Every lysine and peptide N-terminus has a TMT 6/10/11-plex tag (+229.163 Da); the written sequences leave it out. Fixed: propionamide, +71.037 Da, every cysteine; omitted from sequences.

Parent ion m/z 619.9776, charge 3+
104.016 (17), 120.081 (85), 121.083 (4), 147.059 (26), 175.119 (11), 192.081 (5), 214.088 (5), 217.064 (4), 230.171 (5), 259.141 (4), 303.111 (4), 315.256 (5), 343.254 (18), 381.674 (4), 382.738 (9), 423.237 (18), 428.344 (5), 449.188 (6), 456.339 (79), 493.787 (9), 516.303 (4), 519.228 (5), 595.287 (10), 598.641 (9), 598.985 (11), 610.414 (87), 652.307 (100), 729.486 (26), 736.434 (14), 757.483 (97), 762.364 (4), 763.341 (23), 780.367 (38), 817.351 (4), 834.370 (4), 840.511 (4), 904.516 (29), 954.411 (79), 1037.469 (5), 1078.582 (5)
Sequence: IIPGFM[Oxidation]CQGGDFTR, secure
Formula: C79[13C]4H129N20[15N]O23S2
Precursor mass error: -0.3 ppm
Matched intensity: 84%
Bond coverage: 10 of 13
Protein match: Peptidyl-prolyl cis-trans isomerase A (Ppia, P17742)
Location: 56-69
Protein's organism: Mus musculus
Measured neutral mass: 1856.911 Da
Stretches of unproven order: P3-G4, G10-D11, F12-T13
Fragment assignments: 120.081 (immonium F); 121.083 (immonium F M+1); 175.119 (y1); 230.171 (cleaved tag); 259.141 (y2-NH3); 303.111 (internal CQ); 315.256 (a1); 343.254 (b1); 423.237 (y3); 428.344 (a2); 449.188 (internal PGFM[Oxidation]); 456.339 (b2); 595.287 (y5); 610.414 (b4); 652.307 (y6); 729.486 (a5); 757.483 (b5); 762.364 (y7-H2O); 763.341 (y7-NH3); 780.367 (y7); 904.516 (b6); 954.411 (y8)

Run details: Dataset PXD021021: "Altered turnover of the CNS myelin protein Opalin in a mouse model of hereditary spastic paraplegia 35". Sample species: Mus musculus. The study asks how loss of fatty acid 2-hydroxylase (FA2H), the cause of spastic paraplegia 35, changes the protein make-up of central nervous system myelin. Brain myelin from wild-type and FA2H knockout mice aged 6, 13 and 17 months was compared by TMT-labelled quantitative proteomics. Myelin purified from brain by sucrose gradient; acetone precipitation, DTT reduction, acrylamide alkylation, trypsin digestion, TMTsixplex labelling, OFFGEL fractionation (12 fractions), StageTip desalting; Easy-nLC C18 60 min gradient, Orbitrap Velos HCD top10. Conditions of this sample: material: brain myelin; mixed conditions: wild type and FA2H knockout at 6, 13 and 17 months. For digestion, trypsin was used. The instrument in this experiment was LTQ Orbitrap Velos. Peaks come from MaxQuant's processed lists, in which most multiply charged fragments are given as 1+.